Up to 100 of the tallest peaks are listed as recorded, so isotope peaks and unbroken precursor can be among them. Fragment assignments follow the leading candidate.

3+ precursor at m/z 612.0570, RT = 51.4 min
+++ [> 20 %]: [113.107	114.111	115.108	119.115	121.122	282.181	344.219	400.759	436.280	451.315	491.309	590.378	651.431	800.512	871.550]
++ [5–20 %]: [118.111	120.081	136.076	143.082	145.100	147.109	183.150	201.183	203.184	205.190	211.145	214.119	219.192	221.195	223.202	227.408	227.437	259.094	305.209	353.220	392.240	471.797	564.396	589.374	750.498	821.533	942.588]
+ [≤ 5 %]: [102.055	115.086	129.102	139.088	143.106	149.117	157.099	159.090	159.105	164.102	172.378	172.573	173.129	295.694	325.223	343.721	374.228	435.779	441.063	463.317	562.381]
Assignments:
m/z 451.315: y1 +K(+304.21)
m/z 564.396: y2 +L
m/z 651.431: y3 +S
m/z 750.498: y4 +V
m/z 821.533: y5 +A
m/z 392.240: b1 +(+304.21)-S
m/z 491.309: b2 +V
m/z 590.378: b3 +V
m/z 800.512: b5 +PI
m/z 871.550: b6 +A
m/z 942.588: b7 +A
m/z 463.317: a2
m/z 562.381: a3
m/z 115.086: int AA-CO
m/z 143.082: int AA
m/z 214.119: int AAA
m/z 282.181: int PIA
m/z 305.209: cleaved tag
m/z 113.107: reporter ion
m/z 114.111: reporter ion
m/z 115.108: reporter ion
m/z 118.111: reporter ion
m/z 119.115: reporter ion
m/z 121.122: reporter ion
Call: (+304.21)-SVVPIAAAAVSLK(+304.21), 99%
Modified residues: an iTRAQ 8-plex tag on the N-terminus and an iTRAQ 8-plex tag on K13
Elemental formula: C70[13C]14H148N20[15N]2O22
Mass error: -3.1 ppm
Backbone bonds with an ion: 11 of 12
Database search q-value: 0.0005
Measured neutral mass: 1833.149 Da

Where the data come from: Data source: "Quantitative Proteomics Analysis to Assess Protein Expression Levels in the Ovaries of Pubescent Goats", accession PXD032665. The material is from Capra hircus. Recorded for this sample: strain: Anhui white goat; material: ovary; itraq mix: prepubertal and pubertal ovaries. Protease used: trypsin. Acquisition was done on Q Exactive HF.